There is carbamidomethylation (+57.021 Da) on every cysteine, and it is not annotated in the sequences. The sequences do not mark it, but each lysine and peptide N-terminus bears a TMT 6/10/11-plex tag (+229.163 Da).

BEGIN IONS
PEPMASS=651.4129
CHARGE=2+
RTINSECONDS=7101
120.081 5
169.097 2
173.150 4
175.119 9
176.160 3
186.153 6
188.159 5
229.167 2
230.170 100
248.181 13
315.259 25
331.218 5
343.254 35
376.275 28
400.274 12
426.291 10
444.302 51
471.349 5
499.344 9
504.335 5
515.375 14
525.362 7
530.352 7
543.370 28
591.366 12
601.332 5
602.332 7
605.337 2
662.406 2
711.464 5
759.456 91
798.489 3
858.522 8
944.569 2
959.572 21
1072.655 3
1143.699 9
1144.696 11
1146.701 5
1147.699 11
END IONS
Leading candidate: ITVPASQK - 99%
Mods: only the fixed ones; Elemental formula: C53[13C]8H106N12[15N]2O16; Monoisotopic mass: 1300.8120 Da; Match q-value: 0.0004; Source protein: B-cell linker protein (BLNK, Q8WV28); Observed mass: 1300.811 Da; Residues the ladder does not order: none
Labelled peaks:
376.275: y1
504.335: y2
591.366: y3
662.406: y4
759.456: y5
858.522: y6
959.572: y7
343.254: b1
444.302: b2
543.370: b3
711.464: b5
798.489: b6
426.291: b2-18
525.362: b3-18
315.259: a1
515.375: a3
169.097: int PA
230.170: tag ion

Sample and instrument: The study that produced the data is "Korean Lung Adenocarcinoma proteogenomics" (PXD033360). Material from Homo sapiens was analysed. Sample conditions: material: lung tissue; clinical group: never-smoker lung adenocarcinoma without EGFR or ALK alteration; extract: tryptic peptides, high-pH reversed-phase fraction, global proteome; fraction: 18. Digestion protease: trypsin. Data were collected with HCD fragmentation on Q Exactive.